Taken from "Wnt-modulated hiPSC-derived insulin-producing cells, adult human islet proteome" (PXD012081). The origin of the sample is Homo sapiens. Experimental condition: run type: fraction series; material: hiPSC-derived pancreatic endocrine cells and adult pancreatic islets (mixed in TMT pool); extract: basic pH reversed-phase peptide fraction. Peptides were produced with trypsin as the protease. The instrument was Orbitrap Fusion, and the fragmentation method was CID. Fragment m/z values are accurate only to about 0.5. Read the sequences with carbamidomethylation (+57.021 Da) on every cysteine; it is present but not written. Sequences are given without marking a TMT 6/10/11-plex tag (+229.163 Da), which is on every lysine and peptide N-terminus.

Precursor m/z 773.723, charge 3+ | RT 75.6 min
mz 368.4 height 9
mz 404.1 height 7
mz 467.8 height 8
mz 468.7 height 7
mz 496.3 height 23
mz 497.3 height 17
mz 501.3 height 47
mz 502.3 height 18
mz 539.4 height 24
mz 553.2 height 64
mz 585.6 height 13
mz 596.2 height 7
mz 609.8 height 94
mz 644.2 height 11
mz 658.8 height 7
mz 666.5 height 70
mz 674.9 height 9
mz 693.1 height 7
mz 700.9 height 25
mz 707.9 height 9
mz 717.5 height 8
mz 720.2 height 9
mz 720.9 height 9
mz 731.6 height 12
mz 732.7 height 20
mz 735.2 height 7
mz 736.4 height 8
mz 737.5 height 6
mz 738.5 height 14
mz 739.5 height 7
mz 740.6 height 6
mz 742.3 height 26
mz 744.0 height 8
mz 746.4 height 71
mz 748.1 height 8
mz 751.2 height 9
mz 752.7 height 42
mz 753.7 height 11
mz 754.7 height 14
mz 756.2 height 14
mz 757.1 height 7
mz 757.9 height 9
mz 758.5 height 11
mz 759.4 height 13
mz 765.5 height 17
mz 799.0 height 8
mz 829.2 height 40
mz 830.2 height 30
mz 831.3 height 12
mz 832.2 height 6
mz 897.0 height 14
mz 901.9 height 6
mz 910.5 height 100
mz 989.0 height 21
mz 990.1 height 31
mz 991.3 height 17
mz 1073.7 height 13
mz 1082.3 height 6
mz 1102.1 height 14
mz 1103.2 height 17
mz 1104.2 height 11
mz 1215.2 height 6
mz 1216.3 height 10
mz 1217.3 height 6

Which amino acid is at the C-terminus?
Arginine, R.

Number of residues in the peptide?
19 residues.

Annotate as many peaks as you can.
404.1	y(3) +NDR
829.2	y(7)
989.0	y(8) +C
1215.2	y(10) +LL
693.1	y(12)(2+) +GL
757.9	y(13)(2+) +Q
735.2	b(5)
467.8	b(7)(2+) +AQ
991.3	b(8) +G
496.3	b(8)(2+)
553.2	b(9)(2+) +L
609.8	b(10)(2+) +L
501.3	y(4) or b(3)

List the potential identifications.
AAEPHAQGLLLCPCAPNDR - 0.99

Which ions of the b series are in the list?
b5, b7, b8, b9 and b10.

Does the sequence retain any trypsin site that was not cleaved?
No, none.

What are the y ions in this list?
y3, y7, y8, y10, y12 and y13.